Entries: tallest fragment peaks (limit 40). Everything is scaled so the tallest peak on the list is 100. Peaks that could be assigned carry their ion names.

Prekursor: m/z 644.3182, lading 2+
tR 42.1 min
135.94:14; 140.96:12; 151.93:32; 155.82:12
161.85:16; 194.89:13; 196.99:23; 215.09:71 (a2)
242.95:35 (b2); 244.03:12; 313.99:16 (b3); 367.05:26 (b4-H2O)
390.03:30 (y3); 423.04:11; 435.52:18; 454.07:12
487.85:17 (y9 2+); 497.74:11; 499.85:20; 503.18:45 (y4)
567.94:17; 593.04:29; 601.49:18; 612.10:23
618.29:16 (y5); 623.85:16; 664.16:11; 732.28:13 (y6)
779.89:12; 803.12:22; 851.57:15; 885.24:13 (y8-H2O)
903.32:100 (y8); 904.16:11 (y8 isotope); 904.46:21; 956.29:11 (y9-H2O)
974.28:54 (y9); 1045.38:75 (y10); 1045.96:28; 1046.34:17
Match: EIAAGNNDLSQR
Confidence: 99%
Also possible: none close
Formula: C51H86N18O21; Theoretical neutral mass: 1286.6215 Da; Backbone bonds with an ion: 7 of 11; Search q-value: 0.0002; From protein: Methyl-accepting chemotaxis protein (H16_B0233, Q0K4P0); Location: 288-299; Organism: Cupriavidus necator; Order not shown by the fragments: E1-I2, G5-N6, S10-R12

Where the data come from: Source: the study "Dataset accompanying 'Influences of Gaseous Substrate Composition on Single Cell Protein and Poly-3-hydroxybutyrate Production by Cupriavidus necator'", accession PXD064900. The sample under study is from Cupriavidus necator H16. Sample details: strain: H16 (ATCC 17699); material: cell pellet; medium: defined minimal medium DSM 55 modified. Proteins were cut into peptides with trypsin. Acquisition instrument: Orbitrap Fusion Lumos. Fragments were measured at unit resolution, so match them within 0.5 m/z.